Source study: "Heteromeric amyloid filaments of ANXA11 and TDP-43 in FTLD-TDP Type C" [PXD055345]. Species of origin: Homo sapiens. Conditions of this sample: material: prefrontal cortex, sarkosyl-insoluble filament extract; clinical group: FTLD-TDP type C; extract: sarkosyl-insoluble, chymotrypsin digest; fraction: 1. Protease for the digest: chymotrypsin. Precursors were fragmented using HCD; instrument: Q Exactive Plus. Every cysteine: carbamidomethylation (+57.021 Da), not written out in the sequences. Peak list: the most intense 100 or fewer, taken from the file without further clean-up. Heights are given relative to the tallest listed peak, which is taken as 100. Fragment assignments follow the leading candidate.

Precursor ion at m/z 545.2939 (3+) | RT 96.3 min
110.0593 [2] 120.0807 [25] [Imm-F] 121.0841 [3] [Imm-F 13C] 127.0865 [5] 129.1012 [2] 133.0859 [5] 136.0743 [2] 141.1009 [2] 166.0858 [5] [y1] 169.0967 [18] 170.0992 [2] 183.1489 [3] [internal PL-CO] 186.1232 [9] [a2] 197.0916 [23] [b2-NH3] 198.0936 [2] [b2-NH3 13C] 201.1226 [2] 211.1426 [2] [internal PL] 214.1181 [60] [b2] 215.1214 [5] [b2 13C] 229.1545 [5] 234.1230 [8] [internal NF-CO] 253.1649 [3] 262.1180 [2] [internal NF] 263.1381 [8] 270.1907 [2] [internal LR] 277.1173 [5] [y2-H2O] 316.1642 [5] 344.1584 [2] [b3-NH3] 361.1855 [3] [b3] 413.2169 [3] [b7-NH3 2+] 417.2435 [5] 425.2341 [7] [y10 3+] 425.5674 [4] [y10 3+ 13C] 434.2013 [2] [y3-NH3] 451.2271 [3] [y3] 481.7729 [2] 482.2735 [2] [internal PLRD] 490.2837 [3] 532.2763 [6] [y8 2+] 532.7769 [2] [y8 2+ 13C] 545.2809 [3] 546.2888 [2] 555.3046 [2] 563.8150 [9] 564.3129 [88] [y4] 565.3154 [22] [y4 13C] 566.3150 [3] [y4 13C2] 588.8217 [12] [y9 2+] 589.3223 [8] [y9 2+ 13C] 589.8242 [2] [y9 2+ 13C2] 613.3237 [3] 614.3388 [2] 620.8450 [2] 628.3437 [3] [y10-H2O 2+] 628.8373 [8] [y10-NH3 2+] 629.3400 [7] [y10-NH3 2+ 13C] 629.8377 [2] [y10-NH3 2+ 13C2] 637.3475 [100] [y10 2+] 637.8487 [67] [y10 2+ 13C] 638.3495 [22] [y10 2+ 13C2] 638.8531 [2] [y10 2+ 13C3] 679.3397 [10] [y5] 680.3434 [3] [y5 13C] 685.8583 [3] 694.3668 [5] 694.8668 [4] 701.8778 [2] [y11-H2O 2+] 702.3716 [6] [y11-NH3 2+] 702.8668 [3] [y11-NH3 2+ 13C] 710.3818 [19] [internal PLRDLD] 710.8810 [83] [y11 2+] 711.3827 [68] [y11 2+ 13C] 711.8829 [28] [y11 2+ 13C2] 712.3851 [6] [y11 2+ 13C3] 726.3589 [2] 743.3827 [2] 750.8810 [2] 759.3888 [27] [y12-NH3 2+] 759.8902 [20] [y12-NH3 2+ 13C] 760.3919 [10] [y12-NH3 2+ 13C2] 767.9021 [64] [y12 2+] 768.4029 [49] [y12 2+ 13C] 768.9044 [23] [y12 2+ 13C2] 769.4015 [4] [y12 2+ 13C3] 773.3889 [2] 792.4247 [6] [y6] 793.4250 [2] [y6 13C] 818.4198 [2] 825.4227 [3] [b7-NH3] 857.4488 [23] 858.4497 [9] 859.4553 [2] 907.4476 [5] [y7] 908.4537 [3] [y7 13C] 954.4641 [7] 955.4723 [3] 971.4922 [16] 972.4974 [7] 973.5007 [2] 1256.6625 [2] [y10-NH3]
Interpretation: VNFPLRDLDLREF
Reliability: 0.99
Not ruled out: -
PTMs: none
Monoisotopic mass: 1632.8624 Da
Intensity explained: 84%